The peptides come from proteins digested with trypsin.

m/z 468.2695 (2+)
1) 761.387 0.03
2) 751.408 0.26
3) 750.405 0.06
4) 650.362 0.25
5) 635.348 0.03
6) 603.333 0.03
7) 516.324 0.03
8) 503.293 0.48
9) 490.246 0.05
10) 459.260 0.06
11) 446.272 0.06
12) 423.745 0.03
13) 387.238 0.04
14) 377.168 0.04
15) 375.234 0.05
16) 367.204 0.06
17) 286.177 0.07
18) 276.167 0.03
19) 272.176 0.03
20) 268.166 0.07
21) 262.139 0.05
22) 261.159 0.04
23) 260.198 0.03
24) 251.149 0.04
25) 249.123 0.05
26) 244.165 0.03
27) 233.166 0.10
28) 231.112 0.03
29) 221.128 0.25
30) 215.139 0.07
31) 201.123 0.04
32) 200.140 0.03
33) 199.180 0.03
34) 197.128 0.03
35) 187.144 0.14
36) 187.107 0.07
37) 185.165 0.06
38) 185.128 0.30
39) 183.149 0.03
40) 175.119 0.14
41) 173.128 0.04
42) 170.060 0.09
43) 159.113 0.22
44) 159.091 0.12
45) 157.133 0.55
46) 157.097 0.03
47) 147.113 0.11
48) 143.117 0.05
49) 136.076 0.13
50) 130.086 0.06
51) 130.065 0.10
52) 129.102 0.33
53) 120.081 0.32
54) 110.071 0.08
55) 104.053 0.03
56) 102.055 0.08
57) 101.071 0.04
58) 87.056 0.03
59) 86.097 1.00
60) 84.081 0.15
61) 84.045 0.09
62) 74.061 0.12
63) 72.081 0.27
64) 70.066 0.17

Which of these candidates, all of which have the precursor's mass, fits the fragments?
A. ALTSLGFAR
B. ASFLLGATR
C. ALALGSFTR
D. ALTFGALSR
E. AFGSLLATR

Choice D, ALTFGALSR. Matches (b and y ions) = 5 for A, 2 for B, 4 for C, 8 for D and 2 for E.

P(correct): 99%
Ion assignments:
* 74.061 = immonium T
* 86.097 = immonium L/I
* 120.081 = immonium F
* 157.133 = a2
* 173.128 = int LS-CO
* 175.119 = y1
* 185.128 = b2
* 187.144 = int LT-CO
* 197.128 = int LT-H2O
* 201.123 = int LS
* 215.139 = int LT
* 221.128 = int TF-CO
* 231.112 = int TF-H2O
* 249.123 = int TF
* 268.166 = b3-H2O
* 286.177 = b3
* 367.204 = y7-H2O(2+)
* 375.234 = y3
* 423.745 = y8-H2O(2+)
* 446.272 = y4
* 459.260 = p-H2O(2+)
* 503.293 = y5
* 650.362 = y6
* 751.408 = y7